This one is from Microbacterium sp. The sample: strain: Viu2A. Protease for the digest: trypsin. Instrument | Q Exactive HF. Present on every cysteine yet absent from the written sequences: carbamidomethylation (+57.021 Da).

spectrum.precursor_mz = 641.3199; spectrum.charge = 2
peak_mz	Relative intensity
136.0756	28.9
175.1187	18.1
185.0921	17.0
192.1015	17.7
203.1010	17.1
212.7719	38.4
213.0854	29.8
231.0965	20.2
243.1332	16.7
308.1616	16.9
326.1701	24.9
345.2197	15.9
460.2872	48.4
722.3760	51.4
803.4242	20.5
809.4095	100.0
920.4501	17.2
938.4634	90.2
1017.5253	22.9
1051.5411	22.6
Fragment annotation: y1 +R (175.1187), y4 +AIT (460.2872), y6 +FD (722.3760), y7 +S (809.4095), y8 +E (938.4634), y9 +I (1051.5411), b2 +ET (231.0965), y8-H2O (920.4501), b2-H2O (213.0854), b3-H2O (326.1701), a2 (203.1010), int. IE (243.1332)
Candidates, best first:
1. ETIESFDAITR 99%
Mods: none
Monoisotopic mass: 1280.6248 Da
Explained intensity: 72%
Bonds covered: 6 of 10
Source protein: F0F1 ATP synthase subunit beta (atpD, A0ACD4B2A3)
Residues: 442-452